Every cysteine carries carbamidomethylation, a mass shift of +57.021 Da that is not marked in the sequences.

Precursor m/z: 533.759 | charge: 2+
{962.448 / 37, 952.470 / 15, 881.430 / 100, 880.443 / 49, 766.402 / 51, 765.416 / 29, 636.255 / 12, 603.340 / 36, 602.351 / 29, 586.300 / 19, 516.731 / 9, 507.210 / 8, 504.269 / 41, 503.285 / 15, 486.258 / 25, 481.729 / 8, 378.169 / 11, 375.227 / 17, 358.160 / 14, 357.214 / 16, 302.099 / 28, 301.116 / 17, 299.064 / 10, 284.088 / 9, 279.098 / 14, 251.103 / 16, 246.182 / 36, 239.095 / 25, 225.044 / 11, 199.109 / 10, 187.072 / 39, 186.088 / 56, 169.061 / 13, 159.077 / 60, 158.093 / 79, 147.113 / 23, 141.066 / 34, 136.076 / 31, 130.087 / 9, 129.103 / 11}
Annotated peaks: 147.113 = y1; 246.182 = y2; 375.227 = y3; 504.269 = y4; 603.340 = y5; 766.402 = y6; 881.430 = y7; 952.470 = y8; 186.088 = b2; 301.116 = b3; 129.103 = y1-H2O; 130.087 = y1-NH3; 357.214 = y3-H2O; 486.258 = y4-H2O; 169.061 = b2-NH3; 284.088 = b3-NH3; 158.093 = a2; 159.077 = internal-AD-CO; 187.072 = internal-AD; 251.103 = internal-DY-CO; 279.098 = internal-DY; 358.160 = internal-VQ(deam)E; 378.169 = internal-DYV; 507.210 = internal-DYVQ(deam); 136.076 = imm. Y
Rank 1: NADYVQ(deam)EVK
Reliability: fairly confident
Modifications: deamidation on Q6; Monoisotopic mass: 1065.4979 Da; Cleavages seen: 8 of 8; Taxon: Homo sapiens

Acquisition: Sample species: Homo sapiens. Digested with trypsin. Which fragmentation method? HCD.